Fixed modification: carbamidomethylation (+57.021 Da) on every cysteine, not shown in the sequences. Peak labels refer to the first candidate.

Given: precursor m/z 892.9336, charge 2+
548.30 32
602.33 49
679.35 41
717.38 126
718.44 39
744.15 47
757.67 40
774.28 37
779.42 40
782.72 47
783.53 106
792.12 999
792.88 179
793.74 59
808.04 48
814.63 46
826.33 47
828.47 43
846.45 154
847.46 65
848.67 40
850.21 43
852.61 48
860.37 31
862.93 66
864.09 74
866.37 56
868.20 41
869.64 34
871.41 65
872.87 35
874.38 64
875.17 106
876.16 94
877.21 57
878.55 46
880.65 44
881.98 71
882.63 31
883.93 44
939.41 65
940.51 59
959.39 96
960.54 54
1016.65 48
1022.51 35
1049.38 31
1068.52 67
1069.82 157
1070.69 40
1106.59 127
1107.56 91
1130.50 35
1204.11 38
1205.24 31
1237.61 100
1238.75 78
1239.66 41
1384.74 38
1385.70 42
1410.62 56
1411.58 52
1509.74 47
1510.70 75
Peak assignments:
602.33	y(6)+
717.38	y(7)+ +N[Deamidated]
846.45	y(8)+ +E
959.39	y(9)+ +I
1106.59	y(10)+ +F
1237.61	y(11)+ +M
1384.74	y(12)+ +F
792.12	y(14)++ +PT
548.30	b(5)+
679.35	b(6)+ +M
826.33	b(7)+ +F
939.41	b(8)+ +I
1068.52	b(9)+ +E
1410.62	b(13)+
1509.74	b(14)+ +V
828.47	y(8)-H2O+
883.93	precursor-H2O++
718.44	y(7)+ iso1
847.46	y(8)+ iso1
960.54	y(9)+ iso1
1107.56	y(10)+ iso1
1238.75	y(11)+ iso1
1411.58	b(13)+ iso1
Leading candidate: AMPTFMFIEN[Deamidated]GAVVEK
Match confidence: 98%
Modifications: deamidation on N10 | Formula: C81H125N17O24S2 | Calculated monoisotopic mass: 1783.8525 Da | Matched intensity: 52% | Taxon: Ceratopteris richardii | Observed mass: 1783.853 Da | Order taken from the database: A1-M2, P3-T4, G11-V13, E15-K16

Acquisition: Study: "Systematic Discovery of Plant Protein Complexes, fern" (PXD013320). The sample derives from Ceratopteris richardii. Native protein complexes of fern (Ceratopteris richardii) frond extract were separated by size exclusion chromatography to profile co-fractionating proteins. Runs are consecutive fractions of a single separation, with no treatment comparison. Proteins were subjected to digestion with trypsin. Mass spectrometer used: Orbitrap Fusion. Fragment tolerance: 0.5 m/z.